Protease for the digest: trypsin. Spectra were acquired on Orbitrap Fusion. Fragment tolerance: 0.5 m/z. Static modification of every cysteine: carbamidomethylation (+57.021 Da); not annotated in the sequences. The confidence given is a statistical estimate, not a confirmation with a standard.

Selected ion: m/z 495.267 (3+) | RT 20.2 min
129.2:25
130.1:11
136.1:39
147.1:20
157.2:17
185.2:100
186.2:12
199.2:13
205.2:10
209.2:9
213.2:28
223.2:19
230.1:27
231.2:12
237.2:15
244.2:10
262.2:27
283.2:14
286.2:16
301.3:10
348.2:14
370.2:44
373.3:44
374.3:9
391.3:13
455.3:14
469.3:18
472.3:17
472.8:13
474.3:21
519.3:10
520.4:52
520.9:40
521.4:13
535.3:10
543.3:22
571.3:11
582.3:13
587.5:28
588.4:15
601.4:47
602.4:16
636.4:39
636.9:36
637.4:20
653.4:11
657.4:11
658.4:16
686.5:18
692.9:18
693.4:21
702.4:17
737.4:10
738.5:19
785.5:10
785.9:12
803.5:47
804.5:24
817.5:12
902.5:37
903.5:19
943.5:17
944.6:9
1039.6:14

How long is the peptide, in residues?
Length: 13 residues.

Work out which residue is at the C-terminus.
Lysine, written K.

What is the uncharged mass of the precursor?
Using (m/z − 1.00728) × 3, the mass is 1482.779 Da.

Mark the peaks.
y1 = 147.1; y2 = 262.2; y3 = 391.3; y5 = 601.4; y5^2+ = 301.3; y6 = 702.4; y7 = 803.5; y8 = 902.5; y9 = 1039.6; y9^2+ = 520.4; y11^2+ = 636.4; y12^2+ = 692.9; b2 = 213.2; b5 = 582.3; y1-H2O = 129.2; y2-H2O = 244.2; a2 = 185.2; a3 = 286.2; y5 isotope = 602.4; y7 isotope = 804.5; y8 isotope = 903.5

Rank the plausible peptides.
VITMHVTTPIEDK
Match confidence: very high, 99%

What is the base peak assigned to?
The peak at m/z 185.2 comes from a2, that is, the first 2 residues (VI), charge 1+, minus CO.

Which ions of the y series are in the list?
y1, y2, y3, y5, y6, y7, y8, y9, y11 and y12.

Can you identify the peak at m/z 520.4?
Peak at m/z 520.4, assigned y9^2+: the last 9 residues (HVTTPIEDK), charge 2+.